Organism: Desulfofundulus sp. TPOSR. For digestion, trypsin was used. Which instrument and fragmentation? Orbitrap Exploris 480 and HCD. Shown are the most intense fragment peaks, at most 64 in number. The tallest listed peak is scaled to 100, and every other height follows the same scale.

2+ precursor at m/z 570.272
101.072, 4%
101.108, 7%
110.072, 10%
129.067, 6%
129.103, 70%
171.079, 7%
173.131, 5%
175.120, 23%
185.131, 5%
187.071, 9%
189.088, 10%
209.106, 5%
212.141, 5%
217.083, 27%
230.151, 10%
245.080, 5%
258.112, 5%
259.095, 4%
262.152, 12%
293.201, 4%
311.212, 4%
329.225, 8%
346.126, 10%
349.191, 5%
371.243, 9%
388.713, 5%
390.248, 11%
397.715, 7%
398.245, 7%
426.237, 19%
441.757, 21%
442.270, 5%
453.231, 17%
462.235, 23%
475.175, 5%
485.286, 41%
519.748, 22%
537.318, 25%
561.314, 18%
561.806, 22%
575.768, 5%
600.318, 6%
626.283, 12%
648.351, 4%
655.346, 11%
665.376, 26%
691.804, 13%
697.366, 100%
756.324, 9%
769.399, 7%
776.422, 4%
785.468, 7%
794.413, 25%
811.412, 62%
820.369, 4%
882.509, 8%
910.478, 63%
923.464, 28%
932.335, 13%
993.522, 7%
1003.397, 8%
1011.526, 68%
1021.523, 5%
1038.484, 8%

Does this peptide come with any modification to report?
The answer is no.

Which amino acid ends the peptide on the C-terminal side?
Arginine (R)

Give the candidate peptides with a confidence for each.
TDEEQFKSR (almost certain, 99%)

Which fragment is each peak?
y7+ (923.464), b2+ (217.083), y5+ (665.376), y4+ (537.318), y6+ (794.413), y1+ (175.120), y7++ (462.235), y8++ (519.748), y7-H2O++ (453.231), y2+ (262.152), y3+ (390.248), a2+ (189.088), b3+ (346.126), y8+ (1038.484), immonium K (101.108), y6++ (397.715), y6-H2O++ (388.713), immonium Q (101.072), y5-NH3+ (648.351)

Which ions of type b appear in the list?
b2 and b3.

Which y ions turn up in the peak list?
y1, y2, y3, y4, y5, y6, y7 and y8.